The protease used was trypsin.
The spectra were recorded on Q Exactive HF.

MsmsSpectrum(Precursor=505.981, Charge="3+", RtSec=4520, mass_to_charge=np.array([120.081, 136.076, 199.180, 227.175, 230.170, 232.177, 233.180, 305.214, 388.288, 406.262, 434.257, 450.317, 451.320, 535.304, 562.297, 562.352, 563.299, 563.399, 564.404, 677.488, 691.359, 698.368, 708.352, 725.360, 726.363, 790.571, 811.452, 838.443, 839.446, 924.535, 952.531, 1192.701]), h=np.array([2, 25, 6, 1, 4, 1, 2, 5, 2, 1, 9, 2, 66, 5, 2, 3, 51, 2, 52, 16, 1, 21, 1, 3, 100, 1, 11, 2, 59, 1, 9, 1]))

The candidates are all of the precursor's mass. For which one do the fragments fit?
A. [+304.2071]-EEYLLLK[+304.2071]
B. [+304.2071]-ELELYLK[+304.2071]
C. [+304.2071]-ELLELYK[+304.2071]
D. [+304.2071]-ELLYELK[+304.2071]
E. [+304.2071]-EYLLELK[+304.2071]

Best fit: A
The b and y ion matches total 9 for A, 4 for B, 2 for C, 4 for D and 4 for E.

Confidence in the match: 0.99
Peaks accounted for:
y1	451.320
y2	564.404
y3	677.488
y4	790.571
b1	434.257
b2	563.299
b3	726.363
b4	839.446
b5	952.531
b3-H2O	708.352
a1	406.262
a2	535.304
a3	698.368
a4	811.452
a5	924.535
internal LL-CO	199.180
internal LL	227.175
imm Y	136.076
whole tag	305.214